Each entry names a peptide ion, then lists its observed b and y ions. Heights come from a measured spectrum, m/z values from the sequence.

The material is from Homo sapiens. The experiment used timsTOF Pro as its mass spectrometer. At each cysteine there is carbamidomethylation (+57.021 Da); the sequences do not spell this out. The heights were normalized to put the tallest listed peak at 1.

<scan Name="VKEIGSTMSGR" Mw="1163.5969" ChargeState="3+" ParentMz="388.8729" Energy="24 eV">
<peaks>
  <pt productMz="228.171" intensity="0.51" assignment="b2"/>
  <pt productMz="319.172" intensity="0.55" assignment="y3"/>
  <pt productMz="357.213" intensity="0.23" assignment="b3"/>
  <pt productMz="450.213" intensity="1.00" assignment="y4"/>
  <pt productMz="470.297" intensity="0.35" assignment="b4"/>
  <pt productMz="527.319" intensity="0.52" assignment="b5"/>
  <pt productMz="533.271" intensity="0.62" assignment="y10²⁺"/>
  <pt productMz="551.261" intensity="0.36" assignment="y5"/>
  <pt productMz="614.351" intensity="0.28" assignment="b6"/>
  <pt productMz="638.293" intensity="0.41" assignment="y6"/>
  <pt productMz="695.314" intensity="0.24" assignment="y7"/>
  <pt productMz="715.398" intensity="0.16" assignment="b7"/>
  <pt productMz="937.441" intensity="0.36" assignment="y9"/>
</peaks>
</scan>

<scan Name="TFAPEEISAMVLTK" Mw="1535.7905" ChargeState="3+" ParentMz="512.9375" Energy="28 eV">
<peaks>
  <pt productMz="248.160" intensity="0.37" assignment="y2"/>
  <pt productMz="249.123" intensity="0.38" assignment="b2"/>
  <pt productMz="320.160" intensity="0.28" assignment="b3"/>
  <pt productMz="361.245" intensity="0.42" assignment="y3"/>
  <pt productMz="417.213" intensity="0.41" assignment="b4"/>
  <pt productMz="460.313" intensity="0.35" assignment="y4"/>
  <pt productMz="591.353" intensity="1.00" assignment="y5"/>
  <pt productMz="609.326" intensity="0.48" assignment="y11²⁺"/>
  <pt productMz="662.391" intensity="0.67" assignment="y6"/>
  <pt productMz="675.298" intensity="0.40" assignment="b6"/>
  <pt productMz="749.423" intensity="0.97" assignment="y7"/>
  <pt productMz="862.507" intensity="0.16" assignment="y8"/>
  <pt productMz="991.549" intensity="0.32" assignment="y9"/>
  <pt productMz="1120.592" intensity="0.28" assignment="y10"/>
</peaks>
</scan>

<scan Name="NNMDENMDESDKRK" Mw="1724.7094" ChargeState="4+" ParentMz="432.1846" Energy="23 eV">
<peaks>
  <pt productMz="303.214" intensity="0.89" assignment="y2"/>
  <pt productMz="360.134" intensity="1.00" assignment="b3"/>
  <pt productMz="431.309" intensity="0.64" assignment="y3"/>
  <pt productMz="439.222" intensity="0.52" assignment="y7²⁺"/>
  <pt productMz="504.743" intensity="0.64" assignment="y8²⁺"/>
  <pt productMz="604.203" intensity="0.73" assignment="b5"/>
  <pt productMz="626.285" intensity="0.58" assignment="y10²⁺"/>
  <pt productMz="633.368" intensity="0.44" assignment="y5"/>
  <pt productMz="749.319" intensity="0.71" assignment="y12²⁺"/>
  <pt productMz="762.410" intensity="0.42" assignment="y6"/>
  <pt productMz="877.437" intensity="0.42" assignment="y7"/>
</peaks>
</scan>

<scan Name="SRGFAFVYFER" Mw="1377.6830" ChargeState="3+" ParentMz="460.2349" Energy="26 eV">
<peaks>
  <pt productMz="301.162" intensity="0.33" assignment="b3"/>
  <pt productMz="304.162" intensity="0.44" assignment="y2"/>
  <pt productMz="448.230" intensity="0.26" assignment="b4"/>
  <pt productMz="451.230" intensity="0.36" assignment="y3"/>
  <pt productMz="519.267" intensity="0.39" assignment="b5"/>
  <pt productMz="614.293" intensity="1.00" assignment="y4"/>
  <pt productMz="666.336" intensity="0.57" assignment="b6"/>
  <pt productMz="713.362" intensity="0.30" assignment="y5"/>
  <pt productMz="765.404" intensity="0.46" assignment="b7"/>
</peaks>
</scan>

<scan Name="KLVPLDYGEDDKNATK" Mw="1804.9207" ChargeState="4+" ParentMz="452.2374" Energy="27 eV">
<peaks>
  <pt productMz="341.255" intensity="1.00" assignment="b3"/>
  <pt productMz="433.241" intensity="0.32" assignment="y4"/>
  <pt productMz="438.307" intensity="0.21" assignment="b4"/>
  <pt productMz="460.720" intensity="0.23" assignment="y8²⁺"/>
  <pt productMz="489.230" intensity="0.61" assignment="y9²⁺"/>
  <pt productMz="551.392" intensity="0.36" assignment="b5"/>
  <pt productMz="565.790" intensity="0.59" assignment="b10²⁺"/>
  <pt productMz="570.762" intensity="0.30" assignment="y10²⁺"/>
  <pt productMz="628.276" intensity="0.05" assignment="y11²⁺"/>
  <pt productMz="666.419" intensity="0.43" assignment="b6"/>
  <pt productMz="676.362" intensity="0.29" assignment="y6"/>
  <pt productMz="684.818" intensity="0.38" assignment="y12²⁺"/>
  <pt productMz="791.389" intensity="0.41" assignment="y7"/>
  <pt productMz="830.415" intensity="0.28" assignment="b15²⁺"/>
  <pt productMz="920.432" intensity="0.34" assignment="y8"/>
  <pt productMz="977.453" intensity="0.68" assignment="y9"/>
</peaks>
</scan>